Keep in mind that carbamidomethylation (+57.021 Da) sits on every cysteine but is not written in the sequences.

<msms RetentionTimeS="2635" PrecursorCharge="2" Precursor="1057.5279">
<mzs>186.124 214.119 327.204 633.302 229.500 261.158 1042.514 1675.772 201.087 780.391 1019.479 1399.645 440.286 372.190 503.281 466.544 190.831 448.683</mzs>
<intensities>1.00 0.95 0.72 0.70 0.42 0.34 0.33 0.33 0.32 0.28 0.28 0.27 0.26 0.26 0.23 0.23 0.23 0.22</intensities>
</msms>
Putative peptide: NVILFEENIFDNYLENK (90%)
Mods: none | Elemental formula: C97H144N22O31 | Calculated mass: 2113.0368 Da | Precursor mass error: +2.1 ppm | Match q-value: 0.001 | Precursor neutral mass: 2113.041 Da | Order not shown by the fragments: N1-V2, F5-D11, N12-Y13, L14-E15, N16-K17
Annotation:
186.12 a2+
214.12 b2+
261.16 y2+
327.20 b3+
372.19 y3-H2O+
440.29 b4+
503.28 y4+
780.39 y6+

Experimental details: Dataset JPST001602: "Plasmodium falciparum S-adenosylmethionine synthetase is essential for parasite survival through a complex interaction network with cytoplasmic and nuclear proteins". The sample: organism: Plasmodium falciparum; strain: NF54; extract: streptavidin pull-down of biotinylated proteins; method: nanoLC-MS/MS Orbitrap Exploris 480 DDA positive mode. Cleaved with trypsin. Frag. method: HCD.